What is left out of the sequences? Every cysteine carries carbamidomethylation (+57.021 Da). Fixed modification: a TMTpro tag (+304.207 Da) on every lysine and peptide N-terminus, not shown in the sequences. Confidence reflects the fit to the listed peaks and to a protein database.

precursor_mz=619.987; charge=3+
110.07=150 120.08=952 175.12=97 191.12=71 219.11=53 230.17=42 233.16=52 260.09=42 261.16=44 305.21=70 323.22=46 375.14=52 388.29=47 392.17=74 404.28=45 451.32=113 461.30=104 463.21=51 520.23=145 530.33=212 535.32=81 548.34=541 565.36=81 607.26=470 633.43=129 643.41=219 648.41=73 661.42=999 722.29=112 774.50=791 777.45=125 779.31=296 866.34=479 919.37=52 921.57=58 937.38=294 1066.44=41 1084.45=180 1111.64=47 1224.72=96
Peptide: GVSILFASGDSGAGCR [firm]
Modified residues: only the fixed ones | Elemental formula: C72[13C]7H129N21[15N]2O26S | Matched intensity: 88% | Bonds covered: 13 of 15 | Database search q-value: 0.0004 | Protein's organism: Python bivittatus
Annotated peaks: 661.42 b4, 120.08 imm F, 774.50 b5, 548.34 b3, 866.34 y9, 607.26 y6, 779.31 y8, 937.38 y10, 643.41 b4-H2O, 530.33 b3-H2O, 1084.45 y11, 520.23 y5, 633.43 a4, 722.29 y7, 461.30 b2, 175.12 y1, 392.17 y3, 191.12 int. FA-CO, 305.21 cleaved tag, 921.57 b6, 219.11 int. FA, 919.37 y10-H2O, 233.16 int. LF-CO, 375.14 y3-NH3, 463.21 y4, 261.16 int. LF, 260.09 int. SGD, 1066.44 y11-H2O

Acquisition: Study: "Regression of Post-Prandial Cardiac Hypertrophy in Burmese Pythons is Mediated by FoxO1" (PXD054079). This one is from Python bivittatus. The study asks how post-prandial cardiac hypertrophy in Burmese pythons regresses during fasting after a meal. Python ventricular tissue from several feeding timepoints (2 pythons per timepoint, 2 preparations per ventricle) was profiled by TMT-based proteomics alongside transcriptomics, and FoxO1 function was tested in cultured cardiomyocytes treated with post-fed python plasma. Recorded for this sample: material: heart ventricle tissue; mixed: pooled feeding timepoints (TMT multiplex). Protein cleavage by trypsin. MS instrument: Q Exactive HF-X. These are deconvoluted peaks, so an ion of higher charge, the precursor included, can appear at its 1+ m/z.